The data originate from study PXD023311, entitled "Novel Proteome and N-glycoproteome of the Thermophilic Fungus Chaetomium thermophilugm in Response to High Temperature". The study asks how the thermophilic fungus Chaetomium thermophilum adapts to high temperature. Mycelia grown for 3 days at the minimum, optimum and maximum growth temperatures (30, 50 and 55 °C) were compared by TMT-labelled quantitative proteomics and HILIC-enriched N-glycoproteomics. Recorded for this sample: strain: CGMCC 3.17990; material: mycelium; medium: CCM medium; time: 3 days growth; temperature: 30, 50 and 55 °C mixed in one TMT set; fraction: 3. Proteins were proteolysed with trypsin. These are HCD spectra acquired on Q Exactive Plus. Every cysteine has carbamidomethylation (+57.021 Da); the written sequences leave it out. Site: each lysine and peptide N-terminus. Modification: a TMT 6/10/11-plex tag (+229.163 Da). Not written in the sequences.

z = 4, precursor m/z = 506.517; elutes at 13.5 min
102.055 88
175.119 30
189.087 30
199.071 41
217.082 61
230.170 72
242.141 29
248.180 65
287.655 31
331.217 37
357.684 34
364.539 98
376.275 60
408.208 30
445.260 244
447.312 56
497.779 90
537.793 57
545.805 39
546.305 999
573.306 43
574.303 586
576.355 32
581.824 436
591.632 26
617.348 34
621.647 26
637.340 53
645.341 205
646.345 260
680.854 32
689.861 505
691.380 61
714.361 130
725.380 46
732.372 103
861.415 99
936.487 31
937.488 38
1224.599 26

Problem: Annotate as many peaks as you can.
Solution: {"102.055": "imm E", "189.087": "int SE-CO", "199.071": "int SE-H2O", "217.082": "int SE", "230.170": "whole tag", "331.217": "b1", "364.539": "y7 3+", "376.275": "y1", "445.260": "b2", "447.312": "y2", "497.779": "y6 2+", "537.793": "y7-NH3 2+", "546.305": "y7 2+", "573.306": "y8-NH3 2+", "574.303": "b3", "576.355": "y3", "581.824": "y8 2+", "617.348": "a4", "637.340": "y9-H2O 2+", "645.341": "b4", "646.345": "y9 2+", "680.854": "y10-H2O 2+", "689.861": "y10 2+", "691.380": "y4", "714.361": "b5-H2O", "725.380": "y11 2+", "732.372": "b5", "861.415": "b6"}

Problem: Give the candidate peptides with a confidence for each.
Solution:
#1 TNEASEAPFRDEAK (confidence 99%)

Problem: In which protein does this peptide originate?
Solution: Probable endonuclease LCL3 (CTHT_0013430, G0S1F7, Chaetomium thermophilum), residues 353 to 366.

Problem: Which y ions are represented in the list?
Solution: y1, y2, y3, y4, y6, y7, y8, y9, y10 and y11.